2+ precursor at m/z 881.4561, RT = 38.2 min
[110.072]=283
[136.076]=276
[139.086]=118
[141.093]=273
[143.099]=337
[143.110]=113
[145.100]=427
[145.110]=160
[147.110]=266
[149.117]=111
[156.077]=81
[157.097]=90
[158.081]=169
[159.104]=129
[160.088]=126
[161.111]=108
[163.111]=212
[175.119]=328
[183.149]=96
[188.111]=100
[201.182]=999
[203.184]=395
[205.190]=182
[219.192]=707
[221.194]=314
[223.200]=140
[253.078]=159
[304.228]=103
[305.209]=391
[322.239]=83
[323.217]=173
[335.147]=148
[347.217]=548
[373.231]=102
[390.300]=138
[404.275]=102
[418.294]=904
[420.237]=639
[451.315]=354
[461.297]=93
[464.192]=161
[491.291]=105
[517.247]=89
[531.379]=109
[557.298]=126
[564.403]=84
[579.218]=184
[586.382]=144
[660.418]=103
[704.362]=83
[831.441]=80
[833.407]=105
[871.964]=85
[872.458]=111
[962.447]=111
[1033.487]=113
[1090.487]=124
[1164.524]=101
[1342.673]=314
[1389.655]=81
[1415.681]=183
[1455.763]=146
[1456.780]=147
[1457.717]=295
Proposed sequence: [iTRAQ8plex]-DHFEEAMK[iTRAQ8plex]F
Estimated probability: 99%
PTMs: an iTRAQ 8-plex tag on the N-terminus and an iTRAQ 8-plex tag on K8 | Calculated mass: 1760.9017 Da | Error: -2.3 ppm | Cleavages seen: 7 of 8 | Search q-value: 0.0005 | Source protein: vesicle-fusing ATPase (C7M84_002897, A0A423TPP0) | Organism: Penaeus vannamei | Peptide ends: one end was not made by the enzyme
Assigned peaks: 1342.67 -> y8, 420.24 -> b1, 557.30 -> b2, 704.36 -> b3, 833.41 -> b4, 962.45 -> b5, 1033.49 -> b6, 517.25 -> b6++, 1164.52 -> b7, 872.46 -> parent-H2O++, 110.07 -> H immonium, 305.21 -> tag ion

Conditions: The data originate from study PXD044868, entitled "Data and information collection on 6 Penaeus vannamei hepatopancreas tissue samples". The biological source of the sample is Penaeus vannamei. Sample conditions: material: hepatopancreas; treatment: white spot syndrome virus infection; time: 12 h post infection. The protein sample was treated with trypsin for digestion. MS used: Q Exactive HF.